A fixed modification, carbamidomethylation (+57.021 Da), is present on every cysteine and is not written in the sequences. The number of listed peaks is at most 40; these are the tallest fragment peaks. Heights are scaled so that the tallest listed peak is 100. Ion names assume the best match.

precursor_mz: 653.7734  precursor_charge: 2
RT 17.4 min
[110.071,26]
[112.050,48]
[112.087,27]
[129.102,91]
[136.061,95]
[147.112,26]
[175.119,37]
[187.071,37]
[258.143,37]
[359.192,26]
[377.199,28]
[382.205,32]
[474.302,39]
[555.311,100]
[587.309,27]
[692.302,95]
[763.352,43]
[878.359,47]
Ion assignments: 147.112 y1, 377.199 y3, 692.302 y6, 763.352 y7, 878.359 y8, 187.071 b2, 129.102 y1-H2O, 258.143 y2-H2O, 359.192 y3-H2O
Best match: ADNQDAGQ(+0.98)ETEK (0.95)
Molecular formula: C50H79N15O26; Monoisotopic mass: 1305.5321 Da; Precursor mass error: +0.1 ppm; Backbone bonds with an ion: 6 of 11; Neutral mass: 1305.532 Da; Order not fixed by the main ion series: A1-D2, N3-Q4, G7-E9, T10-E11

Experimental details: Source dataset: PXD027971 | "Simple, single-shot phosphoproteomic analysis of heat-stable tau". The study covers Macaca mulatta and Rattus norvegicus. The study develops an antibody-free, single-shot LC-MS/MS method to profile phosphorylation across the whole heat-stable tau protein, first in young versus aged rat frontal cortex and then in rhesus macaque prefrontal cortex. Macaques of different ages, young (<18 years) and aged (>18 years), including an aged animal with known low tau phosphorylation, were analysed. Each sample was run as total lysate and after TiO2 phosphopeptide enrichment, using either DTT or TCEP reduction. Conditions of this sample: material: dorsolateral prefrontal cortex; time: 15.5 years of age; age group: young; extract: heat-stable fraction, total lysate (unenriched). Enzyme: trypsin. Data acquired on Q Exactive.